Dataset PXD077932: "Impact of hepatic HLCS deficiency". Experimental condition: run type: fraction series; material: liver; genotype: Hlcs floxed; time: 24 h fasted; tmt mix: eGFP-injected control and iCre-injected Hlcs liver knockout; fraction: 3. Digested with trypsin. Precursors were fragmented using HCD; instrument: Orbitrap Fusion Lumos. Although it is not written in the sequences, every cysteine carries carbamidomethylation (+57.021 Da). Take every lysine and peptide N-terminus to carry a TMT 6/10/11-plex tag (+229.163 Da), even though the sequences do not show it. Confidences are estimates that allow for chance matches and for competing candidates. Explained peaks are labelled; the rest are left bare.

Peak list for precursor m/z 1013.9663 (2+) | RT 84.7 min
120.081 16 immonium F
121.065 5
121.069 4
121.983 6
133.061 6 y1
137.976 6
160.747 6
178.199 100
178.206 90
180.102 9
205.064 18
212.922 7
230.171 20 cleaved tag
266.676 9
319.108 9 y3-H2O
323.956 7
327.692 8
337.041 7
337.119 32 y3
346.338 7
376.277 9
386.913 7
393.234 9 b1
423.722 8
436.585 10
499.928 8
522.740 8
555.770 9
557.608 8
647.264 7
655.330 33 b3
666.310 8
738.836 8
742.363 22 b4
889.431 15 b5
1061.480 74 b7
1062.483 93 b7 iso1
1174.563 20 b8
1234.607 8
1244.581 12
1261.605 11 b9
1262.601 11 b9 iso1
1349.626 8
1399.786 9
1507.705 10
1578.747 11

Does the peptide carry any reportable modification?
Yes. Modification entry: oxidation on M15.

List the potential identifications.
YFDSFGDLSSASAIM[+15.9949]GN
Match confidence: 0.99

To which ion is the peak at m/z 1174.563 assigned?
m/z 1174.563 = b8; the first 8 residues (YFDSFGDL), charge 1+.